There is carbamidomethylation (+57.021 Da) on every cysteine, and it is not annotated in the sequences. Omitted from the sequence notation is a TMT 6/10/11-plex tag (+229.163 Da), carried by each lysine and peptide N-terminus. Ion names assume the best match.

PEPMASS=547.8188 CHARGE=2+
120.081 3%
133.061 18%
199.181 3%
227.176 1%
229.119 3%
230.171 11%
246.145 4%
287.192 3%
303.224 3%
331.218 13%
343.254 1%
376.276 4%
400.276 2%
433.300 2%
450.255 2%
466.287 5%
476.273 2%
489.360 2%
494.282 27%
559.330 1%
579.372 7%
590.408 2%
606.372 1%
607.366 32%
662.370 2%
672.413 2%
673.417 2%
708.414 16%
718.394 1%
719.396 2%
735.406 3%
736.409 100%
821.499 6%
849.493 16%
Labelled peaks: 133.061 y1 | 199.181 internal LL-CO | 227.176 internal LL | 229.119 y2-NH3 | 230.171 intact tag | 246.145 y2 | 303.224 a1 | 331.218 b1 | 466.287 a2 | 476.273 b2-H2O | 494.282 b2 | 579.372 a3 | 607.366 b3 | 708.414 a4 | 718.394 b4-H2O | 736.409 b4 | 821.499 a5 | 849.493 b5
Interpretation: TYLELLN
Assignment confidence: 0.99
Elemental formula: C48[13C]4H84N9[15N]O15 | Theoretical neutral mass: 1093.6222 Da | Matched intensity: 89% | Backbone bonds with an ion: 6 of 6 | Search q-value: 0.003 | Species: Homo sapiens | Cleavage: one end was not made by the enzyme

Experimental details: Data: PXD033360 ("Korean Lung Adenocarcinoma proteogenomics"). The sample under study is from Homo sapiens. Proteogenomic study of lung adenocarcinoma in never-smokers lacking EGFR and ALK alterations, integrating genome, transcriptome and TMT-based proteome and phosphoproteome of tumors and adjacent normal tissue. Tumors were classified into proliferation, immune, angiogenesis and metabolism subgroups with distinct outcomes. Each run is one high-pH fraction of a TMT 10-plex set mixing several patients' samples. The sample: material: lung tissue; clinical group: never-smoker lung adenocarcinoma without EGFR or ALK alteration; extract: tryptic peptides, high-pH reversed-phase fraction, global proteome; fraction: 24. Peptides were generated by digestion with trypsin. Spectra from Q Exactive, fragmentation method HCD.